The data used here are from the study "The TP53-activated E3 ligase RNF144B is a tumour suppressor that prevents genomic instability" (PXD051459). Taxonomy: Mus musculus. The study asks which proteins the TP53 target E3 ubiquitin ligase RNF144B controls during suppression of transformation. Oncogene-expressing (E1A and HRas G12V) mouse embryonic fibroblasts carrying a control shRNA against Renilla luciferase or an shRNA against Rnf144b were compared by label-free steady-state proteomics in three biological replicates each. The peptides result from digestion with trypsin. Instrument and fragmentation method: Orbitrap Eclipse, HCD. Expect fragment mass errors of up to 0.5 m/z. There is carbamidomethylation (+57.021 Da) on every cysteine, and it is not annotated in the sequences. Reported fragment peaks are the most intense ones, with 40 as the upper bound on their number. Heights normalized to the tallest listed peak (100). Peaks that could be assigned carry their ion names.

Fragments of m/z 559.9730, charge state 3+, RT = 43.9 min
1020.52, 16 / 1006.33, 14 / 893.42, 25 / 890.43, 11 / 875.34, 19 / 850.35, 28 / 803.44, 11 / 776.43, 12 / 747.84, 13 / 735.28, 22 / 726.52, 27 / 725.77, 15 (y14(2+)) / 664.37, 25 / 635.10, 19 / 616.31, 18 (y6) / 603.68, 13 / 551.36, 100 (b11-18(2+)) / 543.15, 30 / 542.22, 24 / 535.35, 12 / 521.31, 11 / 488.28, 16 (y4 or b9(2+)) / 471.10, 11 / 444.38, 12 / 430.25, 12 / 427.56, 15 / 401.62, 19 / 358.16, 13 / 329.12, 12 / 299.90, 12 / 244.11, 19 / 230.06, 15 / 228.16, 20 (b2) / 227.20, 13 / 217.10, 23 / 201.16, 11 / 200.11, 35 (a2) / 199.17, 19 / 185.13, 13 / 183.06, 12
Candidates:
  NLLNHPTANSGASILR: good, 90%
Monoisotopic mass: 1676.8958 Da | Precursor mass error: +0.8 ppm | Source protein: Folylpolyglutamate synthase, mitochondrial (Fpgs, P48760) | Protein's organism: Mus musculus | Order taken from the database: N1-L2, L3-S10, G11-R16